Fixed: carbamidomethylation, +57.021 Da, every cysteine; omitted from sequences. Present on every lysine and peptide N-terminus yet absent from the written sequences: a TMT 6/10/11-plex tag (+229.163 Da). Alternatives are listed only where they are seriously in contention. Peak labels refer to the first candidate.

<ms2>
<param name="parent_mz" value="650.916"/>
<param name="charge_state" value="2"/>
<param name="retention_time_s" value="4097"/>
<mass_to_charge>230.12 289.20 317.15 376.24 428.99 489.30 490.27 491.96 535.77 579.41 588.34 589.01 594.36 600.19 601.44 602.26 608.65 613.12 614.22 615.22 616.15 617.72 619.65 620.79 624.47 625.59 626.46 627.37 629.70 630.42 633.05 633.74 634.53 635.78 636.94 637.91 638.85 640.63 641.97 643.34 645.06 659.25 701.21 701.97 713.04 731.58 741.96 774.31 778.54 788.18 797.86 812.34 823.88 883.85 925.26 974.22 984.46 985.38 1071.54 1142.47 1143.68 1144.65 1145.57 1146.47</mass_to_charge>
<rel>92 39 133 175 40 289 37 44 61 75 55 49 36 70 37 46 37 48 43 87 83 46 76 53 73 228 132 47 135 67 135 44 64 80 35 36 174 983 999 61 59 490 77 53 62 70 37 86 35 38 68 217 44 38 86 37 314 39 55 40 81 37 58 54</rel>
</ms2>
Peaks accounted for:
376.24	y1
489.30	y2
588.34	y3
659.25	y4
774.31	y5
984.46	y7
317.15	b1
812.34	b6
925.26	b7
641.97	precursor-H2O 2+
490.27	y2 iso1
985.38	y7 iso1
Rank 1: SPLDAVLK
Match confidence: firm
PTMs: only the fixed ones
Calculated mass: 1299.8168 Da
Explained intensity: 40%
Backbone bonds with an ion: 6 of 7
Source protein: Voltage-dependent N-type calcium channel subunit alpha (Cacna1b, A2AIR7)
Location: 411-418
Taxon: Mus musculus
Residues the ladder does not order: P2-L3

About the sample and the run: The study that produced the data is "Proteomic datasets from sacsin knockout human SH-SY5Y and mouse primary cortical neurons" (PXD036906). Source species: Mus musculus. The peptides result from digestion with trypsin. How were the ions fragmented? By CID. Fragments were measured at unit resolution, so match them within 0.5 m/z.